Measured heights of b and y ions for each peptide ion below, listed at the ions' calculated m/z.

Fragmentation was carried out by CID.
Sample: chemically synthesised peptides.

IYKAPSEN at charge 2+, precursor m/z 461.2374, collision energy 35
133.06; 2 "y1"
277.15; 30 "b2"
349.14; 2 "y3"
395.21; 4 "b7²⁺"
405.25; 9 "b3"
446.19; 13 "y4"
476.29; 8 "b4"
517.23; 21 "y5"
573.34; 1 "b5"
645.32; 100 "y6"
660.37; 2 "b6"
789.41; 14 "b7"
808.38; 22 "y7"

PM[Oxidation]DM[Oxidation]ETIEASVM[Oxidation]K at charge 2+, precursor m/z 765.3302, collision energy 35
245.10; 18 "b2"
294.15; 43 "y2"
340.67; 3 "y6²⁺"
360.12; 27 "b3"
393.22; 25 "y3"
397.21; 5 "y7²⁺"
480.25; 54 "y4"
507.16; 14 "b4"
512.26; 1 "y9²⁺"
551.29; 100 "y5"
585.77; 11 "y10²⁺"
636.20; 52 "b5"
643.29; 17 "y11²⁺"
680.33; 100 "y6"
716.80; 41 "y12²⁺"
737.25; 52 "b6"
793.41; 28 "y7"
850.33; 34 "b7"
894.46; 68 "y8"
979.37; 42 "b8"
1023.50; 32 "y9"
1050.41; 37 "b9"
1137.44; 13 "b10"
1170.54; 19 "y10"
1236.51; 10 "b11"
1285.57; 66 "y11"
1383.55; 12 "b12"
1432.60; 3 "y12"

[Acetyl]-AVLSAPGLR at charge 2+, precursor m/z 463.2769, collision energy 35
175.12; 12 "y1"
213.12; 29 "b2"
288.20; 4 "y2"
326.21; 50 "b3"
345.22; 2 "y3"
357.22; 11 "y7²⁺"
406.75; 18 "y8²⁺"
413.24; 38 "b4"
442.28; 84 "y4"
484.28; 30 "b5"
513.31; 50 "y5"
581.33; 3 "b6"
600.35; 100 "y6"
638.35; 7 "b7"
713.43; 31 "y7"
751.43; 9 "b8"
812.50; 1 "y8"

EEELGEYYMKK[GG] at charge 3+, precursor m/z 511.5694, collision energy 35
195.13; 3 "y2²⁺"
259.09; 2 "b2"
260.65; 12 "y3²⁺"
261.16; 14 "y1"
342.18; 22 "y4²⁺"
388.14; 3 "b3"
389.25; 16 "y2"
423.71; 100 "y5²⁺"
488.23; 31 "y6²⁺"
501.22; 8 "b4"
516.74; 68 "y7²⁺"
520.29; 41 "y3"
558.24; 3 "b5"
573.29; 71 "y8²⁺"
636.78; 11 "b10²⁺"
637.81; 22 "y9²⁺"
683.35; 37 "y4"
687.28; 19 "b6"
702.33; 5 "y10²⁺"
846.42; 18 "y5"
850.35; 6 "b7"

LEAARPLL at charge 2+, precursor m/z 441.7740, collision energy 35
243.13; 51 "b2"
314.17; 7 "b3"
342.24; 7 "y3"
376.23; 11 "b7²⁺"
385.21; 4 "b4"
498.34; 6 "y4"
541.31; 8 "b5"
569.38; 13 "y5"
640.41; 100 "y6"
751.45; 4 "b7"
769.46; 5 "y7"

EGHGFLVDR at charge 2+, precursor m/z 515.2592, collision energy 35
175.12; 8 "y1"
290.15; 8 "y2"
324.13; 12 "b3"
381.15; 4 "b4"
389.21; 8 "y3"
422.23; 100 "y7²⁺"
450.74; 12 "y8²⁺"
502.30; 15 "y4"
528.22; 4 "b5"
649.37; 12 "y5"
706.39; 42 "y6"
855.40; 8 "b8"